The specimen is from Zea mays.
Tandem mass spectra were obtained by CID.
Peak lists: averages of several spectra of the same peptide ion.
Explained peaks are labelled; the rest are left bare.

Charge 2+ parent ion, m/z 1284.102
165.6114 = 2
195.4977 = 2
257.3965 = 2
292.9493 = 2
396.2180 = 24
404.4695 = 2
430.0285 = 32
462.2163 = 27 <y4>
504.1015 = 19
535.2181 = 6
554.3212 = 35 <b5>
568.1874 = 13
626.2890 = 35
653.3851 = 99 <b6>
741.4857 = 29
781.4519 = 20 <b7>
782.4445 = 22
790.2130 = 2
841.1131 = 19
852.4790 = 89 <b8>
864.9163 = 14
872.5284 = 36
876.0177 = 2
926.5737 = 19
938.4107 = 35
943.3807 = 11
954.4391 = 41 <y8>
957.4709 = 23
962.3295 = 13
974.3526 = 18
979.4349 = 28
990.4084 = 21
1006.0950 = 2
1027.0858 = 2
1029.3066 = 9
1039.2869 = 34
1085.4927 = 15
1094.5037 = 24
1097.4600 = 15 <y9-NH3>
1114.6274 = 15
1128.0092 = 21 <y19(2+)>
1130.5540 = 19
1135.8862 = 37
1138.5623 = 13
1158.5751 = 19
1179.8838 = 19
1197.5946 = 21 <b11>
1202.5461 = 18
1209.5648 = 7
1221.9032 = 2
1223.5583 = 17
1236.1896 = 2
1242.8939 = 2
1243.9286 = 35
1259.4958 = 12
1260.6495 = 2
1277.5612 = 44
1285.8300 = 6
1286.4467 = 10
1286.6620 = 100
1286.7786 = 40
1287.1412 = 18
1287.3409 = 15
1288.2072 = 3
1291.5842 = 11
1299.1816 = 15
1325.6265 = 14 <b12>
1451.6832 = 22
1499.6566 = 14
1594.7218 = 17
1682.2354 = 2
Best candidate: LAQQLVQAGC[Carbamidomethyl]QQQC[Carbamidomethyl]SEIYSEAR
Probability correct: 0.90
Modified residues: carbamidomethylation on C10 and carbamidomethylation on C14 | Formula: C105H171N33O38S2 | Calculated mass: 2566.1904 Da | Share of listed intensity explained: 27% | Order not fixed by the main ion series: L1-Q3, Q4-L5, G9-Q11, Q13-C14, S15-Y18, S19-R22